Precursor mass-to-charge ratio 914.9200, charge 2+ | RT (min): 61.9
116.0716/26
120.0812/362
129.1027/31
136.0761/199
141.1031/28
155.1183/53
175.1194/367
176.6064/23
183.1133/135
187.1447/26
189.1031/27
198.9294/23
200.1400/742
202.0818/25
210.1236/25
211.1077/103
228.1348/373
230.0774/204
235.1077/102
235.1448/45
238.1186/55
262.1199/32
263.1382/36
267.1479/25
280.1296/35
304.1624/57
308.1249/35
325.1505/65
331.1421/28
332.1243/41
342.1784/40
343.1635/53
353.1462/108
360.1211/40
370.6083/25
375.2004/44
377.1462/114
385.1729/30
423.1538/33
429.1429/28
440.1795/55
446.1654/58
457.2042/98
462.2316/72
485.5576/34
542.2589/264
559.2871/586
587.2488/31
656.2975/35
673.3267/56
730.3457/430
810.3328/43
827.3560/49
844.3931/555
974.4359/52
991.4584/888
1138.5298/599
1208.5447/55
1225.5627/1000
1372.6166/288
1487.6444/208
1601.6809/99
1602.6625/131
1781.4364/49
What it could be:
- NLNDFSFFNGNPSAER, probability 99%
Elemental formula: C80H113N23O27 | Theoretical neutral mass: 1827.8176 Da | Precursor error: +4.3 ppm | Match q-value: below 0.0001 | Measured neutral mass: 1827.825 Da | Residues the ladder does not order: N1-L2
Ions assigned: Imm-F 120.0812; y1 175.1194; a2 200.1400; int(ND-CO) 202.0818; b2-H2O 210.1236; b2-NH3 211.1077; b2 228.1348; int(ND) 230.0774; int(FS) 235.1077; int(FN) 262.1199; y2 304.1624; b3-NH3 325.1505; b3 342.1784; int(LND) 343.1635; y3 375.2004; int(NDF) 377.1462; int(PSAE) 385.1729; b4-NH3 440.1795; b4 457.2042; y4 462.2316; y5-NH3 542.2589; y5 559.2871; b5-NH3 587.2488; y6-NH3 656.2975; y6 673.3267; y7 730.3457; y8 844.3931; y9-NH3 974.4359; y9 991.4584; y10 1138.5298; y11-NH3 1208.5447; y11 1225.5627; y12 1372.6166; y13 1487.6444

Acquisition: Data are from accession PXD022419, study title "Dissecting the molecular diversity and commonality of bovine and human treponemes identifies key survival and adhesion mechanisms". The sample: material: cell pellet. Proteins were proteolysed with trypsin. Measurements were performed with Q Exactive as the instrument.